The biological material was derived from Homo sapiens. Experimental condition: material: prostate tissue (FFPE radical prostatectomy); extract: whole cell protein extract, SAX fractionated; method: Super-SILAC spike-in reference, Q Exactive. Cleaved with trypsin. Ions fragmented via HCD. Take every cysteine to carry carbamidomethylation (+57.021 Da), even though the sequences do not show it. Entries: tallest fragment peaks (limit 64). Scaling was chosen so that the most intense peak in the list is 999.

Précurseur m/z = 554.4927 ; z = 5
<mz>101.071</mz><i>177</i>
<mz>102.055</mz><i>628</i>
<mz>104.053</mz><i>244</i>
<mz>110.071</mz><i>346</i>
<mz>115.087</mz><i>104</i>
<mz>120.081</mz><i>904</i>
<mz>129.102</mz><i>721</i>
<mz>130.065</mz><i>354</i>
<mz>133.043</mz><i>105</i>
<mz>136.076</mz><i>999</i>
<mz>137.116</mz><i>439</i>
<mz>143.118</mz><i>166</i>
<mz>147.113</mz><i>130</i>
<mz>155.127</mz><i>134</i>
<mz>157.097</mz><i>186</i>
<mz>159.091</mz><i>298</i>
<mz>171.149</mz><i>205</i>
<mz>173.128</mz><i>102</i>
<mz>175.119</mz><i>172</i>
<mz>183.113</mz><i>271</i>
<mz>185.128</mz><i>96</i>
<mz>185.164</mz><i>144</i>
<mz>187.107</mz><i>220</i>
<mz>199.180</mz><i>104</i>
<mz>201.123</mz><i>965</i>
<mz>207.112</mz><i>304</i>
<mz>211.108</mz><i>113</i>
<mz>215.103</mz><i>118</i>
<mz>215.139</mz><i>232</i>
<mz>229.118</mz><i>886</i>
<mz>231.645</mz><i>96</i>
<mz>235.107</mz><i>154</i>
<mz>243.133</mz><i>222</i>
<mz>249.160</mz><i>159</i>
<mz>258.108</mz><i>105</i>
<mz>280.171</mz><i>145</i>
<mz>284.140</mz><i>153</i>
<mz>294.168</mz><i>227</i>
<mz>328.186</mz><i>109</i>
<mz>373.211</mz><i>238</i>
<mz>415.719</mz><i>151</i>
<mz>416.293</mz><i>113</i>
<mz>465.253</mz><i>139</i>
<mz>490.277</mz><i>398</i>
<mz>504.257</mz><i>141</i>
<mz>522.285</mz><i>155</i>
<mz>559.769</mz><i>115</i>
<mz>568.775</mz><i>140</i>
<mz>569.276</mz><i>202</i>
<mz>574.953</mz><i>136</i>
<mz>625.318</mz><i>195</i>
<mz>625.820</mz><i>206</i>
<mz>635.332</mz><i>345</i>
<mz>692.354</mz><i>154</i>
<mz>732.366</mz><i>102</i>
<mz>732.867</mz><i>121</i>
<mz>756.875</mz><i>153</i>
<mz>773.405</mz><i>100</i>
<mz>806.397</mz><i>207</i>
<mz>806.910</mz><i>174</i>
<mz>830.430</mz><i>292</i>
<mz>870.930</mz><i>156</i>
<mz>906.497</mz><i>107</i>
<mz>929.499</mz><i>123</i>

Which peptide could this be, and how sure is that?
  GRLYPWGVVEVENPEHN(deam)DFLKLR: confident

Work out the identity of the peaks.
136.076 → Y immonium
120.081 → F immonium
102.055 → E immonium
490.277 → b4
110.071 → H immonium
635.332 → y10 2+
159.091 → W immonium
830.430 → b7
294.168 → b5 2+
175.119 → y1
870.930 → y14 2+
522.285 → y8 2+
692.354 → y11 2+
756.875 → y12 2+
415.719 → b7 2+
465.253 → b8 2+
929.499 → b8
416.293 → y3
328.186 → VVE internal
906.497 → y7
773.405 → b6

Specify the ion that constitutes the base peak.
The peak at m/z 136.076 comes from Y immonium, that is, the immonium ion of tyrosine.